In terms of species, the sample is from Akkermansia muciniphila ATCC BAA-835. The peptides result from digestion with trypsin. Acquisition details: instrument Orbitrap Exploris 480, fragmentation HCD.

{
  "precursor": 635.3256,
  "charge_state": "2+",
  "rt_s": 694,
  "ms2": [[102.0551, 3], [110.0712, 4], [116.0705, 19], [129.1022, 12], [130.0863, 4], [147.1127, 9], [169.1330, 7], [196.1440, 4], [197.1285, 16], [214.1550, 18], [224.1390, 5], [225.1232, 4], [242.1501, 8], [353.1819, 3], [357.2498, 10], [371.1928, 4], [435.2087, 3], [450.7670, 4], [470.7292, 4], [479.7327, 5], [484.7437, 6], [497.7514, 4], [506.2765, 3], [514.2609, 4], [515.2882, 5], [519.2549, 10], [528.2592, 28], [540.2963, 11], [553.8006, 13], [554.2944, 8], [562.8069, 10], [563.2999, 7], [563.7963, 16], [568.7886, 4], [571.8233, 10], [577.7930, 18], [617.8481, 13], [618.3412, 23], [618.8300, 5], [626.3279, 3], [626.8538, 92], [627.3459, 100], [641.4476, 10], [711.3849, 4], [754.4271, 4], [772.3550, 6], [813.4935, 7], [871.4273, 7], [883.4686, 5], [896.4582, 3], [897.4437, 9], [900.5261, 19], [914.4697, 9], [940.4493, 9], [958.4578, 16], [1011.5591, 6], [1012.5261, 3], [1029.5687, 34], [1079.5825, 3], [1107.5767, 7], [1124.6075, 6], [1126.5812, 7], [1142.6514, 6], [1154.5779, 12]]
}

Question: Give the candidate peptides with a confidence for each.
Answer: {"REKQDDVSPVP": "99%"}

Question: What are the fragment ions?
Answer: 528.2592 b9^2+, 116.0705 y1, 577.7930 b10^2+, 958.4578 b8, 197.1285 y2-H2O, 1154.5779 b10, 519.2549 b9-H2O^2+, 940.4493 b8-H2O, 1126.5812 a10, 871.4273 b7, 772.3550 b6, 479.7327 b8^2+, 568.7886 b10-H2O^2+, 470.7292 b8-H2O^2+, 102.0551 imm(E)

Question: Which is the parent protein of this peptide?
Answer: beta-N-acetylhexosaminidase (Amuc_1924, B2UNM1), residues 654 to 664.

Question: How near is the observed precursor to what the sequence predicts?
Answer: Against the calculated m/z of 635.3253, the error is +0.4 ppm.

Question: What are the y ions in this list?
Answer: y1.

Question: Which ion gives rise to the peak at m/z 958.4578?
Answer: The peak at m/z 958.4578 comes from b8, that is, the first 8 residues (REKQDDVS), charge 1+.